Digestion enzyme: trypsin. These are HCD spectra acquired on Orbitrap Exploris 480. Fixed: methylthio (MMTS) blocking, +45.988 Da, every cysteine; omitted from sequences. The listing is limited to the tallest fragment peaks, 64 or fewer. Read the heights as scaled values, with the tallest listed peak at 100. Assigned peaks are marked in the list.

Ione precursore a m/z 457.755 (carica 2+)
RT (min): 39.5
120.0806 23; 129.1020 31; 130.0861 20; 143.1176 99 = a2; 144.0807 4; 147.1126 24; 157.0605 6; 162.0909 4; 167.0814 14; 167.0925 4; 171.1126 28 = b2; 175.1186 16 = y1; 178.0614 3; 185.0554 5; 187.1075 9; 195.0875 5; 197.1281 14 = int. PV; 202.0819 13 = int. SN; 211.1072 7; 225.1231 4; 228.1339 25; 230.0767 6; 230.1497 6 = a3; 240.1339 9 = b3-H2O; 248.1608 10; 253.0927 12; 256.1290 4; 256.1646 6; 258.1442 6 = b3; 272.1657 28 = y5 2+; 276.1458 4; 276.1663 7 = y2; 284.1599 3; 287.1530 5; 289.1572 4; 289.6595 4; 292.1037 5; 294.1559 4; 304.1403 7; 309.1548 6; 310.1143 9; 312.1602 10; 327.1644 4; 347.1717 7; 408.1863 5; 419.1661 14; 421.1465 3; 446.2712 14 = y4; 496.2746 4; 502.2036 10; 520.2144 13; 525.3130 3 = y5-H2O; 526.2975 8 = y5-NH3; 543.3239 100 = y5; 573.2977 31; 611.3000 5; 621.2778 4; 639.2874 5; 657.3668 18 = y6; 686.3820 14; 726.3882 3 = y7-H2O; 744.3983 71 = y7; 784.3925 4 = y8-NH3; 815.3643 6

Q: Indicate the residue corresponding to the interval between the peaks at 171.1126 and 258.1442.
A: The gap equals 87.0316 and corresponds to serine (S), which has a residue mass of 87.0320.

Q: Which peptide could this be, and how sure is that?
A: IGSNPVATR
Conf.: near certain
Other contenders: n/a

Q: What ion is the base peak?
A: mz=543.3239; ion=y5; description=the last 5 residues (PVATR), charge 1+

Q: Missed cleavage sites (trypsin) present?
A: Missed sites: 0.

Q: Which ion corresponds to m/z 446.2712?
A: Identity of m/z 446.2712: y4 - the last 4 residues (VATR), charge 1+.